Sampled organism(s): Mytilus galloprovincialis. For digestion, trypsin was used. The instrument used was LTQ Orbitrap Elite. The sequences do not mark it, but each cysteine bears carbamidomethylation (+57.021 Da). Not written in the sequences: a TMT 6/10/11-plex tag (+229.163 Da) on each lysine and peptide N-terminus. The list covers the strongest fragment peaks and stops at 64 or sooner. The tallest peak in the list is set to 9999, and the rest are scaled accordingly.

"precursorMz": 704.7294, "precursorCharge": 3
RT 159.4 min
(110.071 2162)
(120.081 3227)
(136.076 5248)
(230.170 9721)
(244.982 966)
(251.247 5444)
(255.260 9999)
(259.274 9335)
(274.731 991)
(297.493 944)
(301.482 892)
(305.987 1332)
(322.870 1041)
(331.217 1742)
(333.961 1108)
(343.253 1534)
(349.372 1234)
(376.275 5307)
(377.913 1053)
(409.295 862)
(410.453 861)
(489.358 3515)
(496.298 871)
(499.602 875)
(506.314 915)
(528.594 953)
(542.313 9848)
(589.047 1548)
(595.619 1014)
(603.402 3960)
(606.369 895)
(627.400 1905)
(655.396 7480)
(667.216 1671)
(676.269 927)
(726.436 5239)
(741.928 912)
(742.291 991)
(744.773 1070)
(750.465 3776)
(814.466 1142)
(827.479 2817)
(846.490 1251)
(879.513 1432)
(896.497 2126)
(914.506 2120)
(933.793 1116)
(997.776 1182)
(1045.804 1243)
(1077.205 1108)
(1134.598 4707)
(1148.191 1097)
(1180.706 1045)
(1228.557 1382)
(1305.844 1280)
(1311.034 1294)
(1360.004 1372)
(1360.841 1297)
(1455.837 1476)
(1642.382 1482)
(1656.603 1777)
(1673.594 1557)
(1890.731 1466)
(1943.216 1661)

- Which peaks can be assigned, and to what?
  imm. F (120.081), imm. Y (136.076), cleaved tag (230.170), b1 (331.217), y1 (376.275), y2 (489.358), b3 (542.313), y3 (603.402), a4 (627.400), b4 (655.396), b5 (726.436), y4 (750.465), b6 (827.479), y5 (879.513), b7-18 (896.497), b7 (914.506), b9 (1134.598)

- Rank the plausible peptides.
  TPNIATSYGVEFNIK (near certain, 99%)

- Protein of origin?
  Uncharacterized protein (MGAL_10B002767, A0A8B6EA18), residues 62 to 76.

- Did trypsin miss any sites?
  No site was missed.

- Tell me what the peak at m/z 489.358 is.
  The m/z 489.358 peak is y2, meaning the last 2 residues (IK), charge 1+.